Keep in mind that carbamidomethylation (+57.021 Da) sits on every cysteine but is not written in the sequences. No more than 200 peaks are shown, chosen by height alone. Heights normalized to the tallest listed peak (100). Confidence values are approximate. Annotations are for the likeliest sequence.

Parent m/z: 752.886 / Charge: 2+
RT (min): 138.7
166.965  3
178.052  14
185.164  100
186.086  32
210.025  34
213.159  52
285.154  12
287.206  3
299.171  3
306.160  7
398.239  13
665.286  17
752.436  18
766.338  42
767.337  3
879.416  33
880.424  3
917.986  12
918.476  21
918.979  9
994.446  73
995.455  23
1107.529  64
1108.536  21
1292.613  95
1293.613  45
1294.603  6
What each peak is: 185.164: a2; 186.086: internal-GQ; 213.159: b2; 285.154: internal-VGQ; 299.171: internal-GQL; 306.160: y2; 398.239: b4; 665.286: y5; 766.338: y6; 767.337: y6 M+1; 879.416: y7; 880.424: y7 M+1; 994.446: y8; 995.455: y8 M+1; 1107.529: y9; 1108.536: y9 M+1; 1292.613: y11; 1293.613: y11 M+1
Peptide call: IVGQLDLTTEEMR
Confidence: near certain
Also possible: none
Chemical formula: C63H109N17O23S; Monoisotopic mass: 1503.7603 Da; Intensity explained: 84%; Bond coverage: 7 of 12; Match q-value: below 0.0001; From protein: Anthranilate phosphoribosyltransferase (trpD, Q88QR7); Species: Pseudomonas putida; Residues whose order the peaks leave open: I1-V2, G3-Q4, T9-E11, M12-R13

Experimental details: Sample source (organism): Pseudomonas putida KT2440. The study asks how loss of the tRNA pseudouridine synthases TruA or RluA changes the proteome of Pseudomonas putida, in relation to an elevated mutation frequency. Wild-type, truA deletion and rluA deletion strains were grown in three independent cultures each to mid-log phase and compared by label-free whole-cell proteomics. Experimental condition: strain: PaW85 (KT2440 isogenic); material: whole cells; genotype: rluA deletion; medium: M9 glucose + casamino acids; time: mid-log phase. Proteolytic enzyme: trypsin. Data acquired on LTQ Orbitrap XL.